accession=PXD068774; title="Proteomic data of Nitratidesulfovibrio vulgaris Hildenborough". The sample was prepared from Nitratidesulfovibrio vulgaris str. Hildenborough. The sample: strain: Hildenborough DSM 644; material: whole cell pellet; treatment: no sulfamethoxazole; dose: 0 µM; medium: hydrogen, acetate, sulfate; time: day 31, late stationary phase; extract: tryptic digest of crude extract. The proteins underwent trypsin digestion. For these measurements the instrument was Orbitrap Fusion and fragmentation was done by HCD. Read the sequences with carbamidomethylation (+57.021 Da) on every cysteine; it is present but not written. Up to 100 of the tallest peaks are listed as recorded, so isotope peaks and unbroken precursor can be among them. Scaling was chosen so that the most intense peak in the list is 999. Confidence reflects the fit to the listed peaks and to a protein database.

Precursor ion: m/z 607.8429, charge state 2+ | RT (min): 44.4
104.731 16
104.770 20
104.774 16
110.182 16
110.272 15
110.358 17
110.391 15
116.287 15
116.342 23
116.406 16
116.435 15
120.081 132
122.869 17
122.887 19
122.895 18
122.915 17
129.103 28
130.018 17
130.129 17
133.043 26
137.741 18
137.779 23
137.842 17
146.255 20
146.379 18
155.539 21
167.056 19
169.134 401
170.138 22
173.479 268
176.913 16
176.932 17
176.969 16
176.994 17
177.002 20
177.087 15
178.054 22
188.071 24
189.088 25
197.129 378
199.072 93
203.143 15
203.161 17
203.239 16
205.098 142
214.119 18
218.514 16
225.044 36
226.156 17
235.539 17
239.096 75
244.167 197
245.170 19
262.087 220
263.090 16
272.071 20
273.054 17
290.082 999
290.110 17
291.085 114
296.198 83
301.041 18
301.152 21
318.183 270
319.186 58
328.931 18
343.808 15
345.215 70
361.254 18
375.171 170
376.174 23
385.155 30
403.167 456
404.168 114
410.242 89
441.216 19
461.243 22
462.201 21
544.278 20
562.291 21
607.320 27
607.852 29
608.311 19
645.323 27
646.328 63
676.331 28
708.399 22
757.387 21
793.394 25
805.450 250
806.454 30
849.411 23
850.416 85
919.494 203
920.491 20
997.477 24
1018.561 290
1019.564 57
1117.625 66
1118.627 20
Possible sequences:
#1 PVVNPSYITPK (99%)
Chemical formula: C57H91N13O16 | Calculated monoisotopic mass: 1213.6707 Da | Mass error: +0.5 ppm | Observed mass: 1213.671 Da | Order not shown by the fragments: S6-Y7, P10-K11
Peak labels: 129.103 y1-H2O+, 169.134 a2+, 170.138 a2+ iso1, 197.129 b2+, 226.156 y2-H2O+, 244.167 y2+, 245.170 y2+ iso1, 296.198 b3+, 345.215 y3+, 410.242 b4+, 461.243 internal-PSYI, 462.201 internal-NPSY, 562.291 internal-PSYIT, 708.399 y6+, 757.387 b7+, 805.450 y7+, 806.454 y7+ iso1, 919.494 y8+, 920.491 y8+ iso1, 1018.561 y9+, 1019.564 y9+ iso1, 1117.625 y10+, 1118.627 y10+ iso1